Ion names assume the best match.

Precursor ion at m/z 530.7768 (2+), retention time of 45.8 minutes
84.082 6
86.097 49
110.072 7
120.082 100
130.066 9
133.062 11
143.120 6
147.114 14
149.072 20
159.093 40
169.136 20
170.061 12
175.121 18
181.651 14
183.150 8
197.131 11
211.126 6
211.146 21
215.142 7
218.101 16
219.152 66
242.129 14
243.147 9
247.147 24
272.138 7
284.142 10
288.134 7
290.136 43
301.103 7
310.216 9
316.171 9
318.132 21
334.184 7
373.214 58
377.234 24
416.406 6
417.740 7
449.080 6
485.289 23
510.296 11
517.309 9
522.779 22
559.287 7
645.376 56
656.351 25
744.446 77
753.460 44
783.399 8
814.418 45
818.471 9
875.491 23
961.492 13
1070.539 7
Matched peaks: 147.114 [y1 +K], 373.214 [y3 +PE], 559.287 [y4 +W], 656.351 [y5 +P], 814.418 [y7 +SA], 961.492 [y8 +F], 247.147 [b2 +VF], 334.184 [b3 +S], 316.171 [b3-H2O], 219.152 [a2], 84.082 [immonium K-NH3], 120.082 [immonium F], 159.093 [immonium W]
Potential peptides:
#1 VFSAPWPEK: 99%
Mods: none
Calculated monoisotopic mass: 1059.5389 Da
Backbone bonds with an ion: 7 of 8
Measured neutral mass: 1059.539 Da

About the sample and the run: Organism(s): Arabidopsis thaliana. Cleaved with trypsin. The instrument was Orbitrap Eclipse, and the fragmentation method was HCD.